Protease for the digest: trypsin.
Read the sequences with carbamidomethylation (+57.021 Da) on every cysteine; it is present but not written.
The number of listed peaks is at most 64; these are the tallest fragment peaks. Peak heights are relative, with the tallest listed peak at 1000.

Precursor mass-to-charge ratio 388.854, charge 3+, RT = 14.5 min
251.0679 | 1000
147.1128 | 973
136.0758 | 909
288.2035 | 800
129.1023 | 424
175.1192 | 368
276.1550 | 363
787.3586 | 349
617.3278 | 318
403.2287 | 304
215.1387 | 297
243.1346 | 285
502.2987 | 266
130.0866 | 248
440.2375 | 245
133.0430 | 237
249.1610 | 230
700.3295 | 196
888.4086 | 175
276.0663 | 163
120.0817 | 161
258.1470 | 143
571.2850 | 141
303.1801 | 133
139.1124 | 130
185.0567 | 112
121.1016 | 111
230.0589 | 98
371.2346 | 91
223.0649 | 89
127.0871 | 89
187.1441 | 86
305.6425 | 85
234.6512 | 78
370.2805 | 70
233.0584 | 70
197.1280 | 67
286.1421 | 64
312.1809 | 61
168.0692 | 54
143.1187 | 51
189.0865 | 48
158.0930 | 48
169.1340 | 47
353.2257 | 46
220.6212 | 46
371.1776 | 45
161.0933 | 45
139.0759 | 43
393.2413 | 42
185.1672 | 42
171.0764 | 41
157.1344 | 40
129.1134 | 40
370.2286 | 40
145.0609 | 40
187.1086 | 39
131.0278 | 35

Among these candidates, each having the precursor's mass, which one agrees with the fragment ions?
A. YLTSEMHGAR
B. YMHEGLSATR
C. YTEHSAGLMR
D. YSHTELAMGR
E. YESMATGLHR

Which one? A, YLTSEMHGAR. The b and y ions that match come to 9 for A, 1 for B, 1 for C, 1 for D and 2 for E.

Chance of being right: 0.99
Fragment assignments: 129.1134 immonium R; 136.0758 immonium Y; 158.0930 y1-NH3; 175.1192 y1; 220.6212 y4^2; 249.1610 a2; 286.1421 y5^2; 303.1801 y3; 440.2375 y4; 571.2850 y5; 700.3295 y6; 787.3586 y7; 888.4086 y8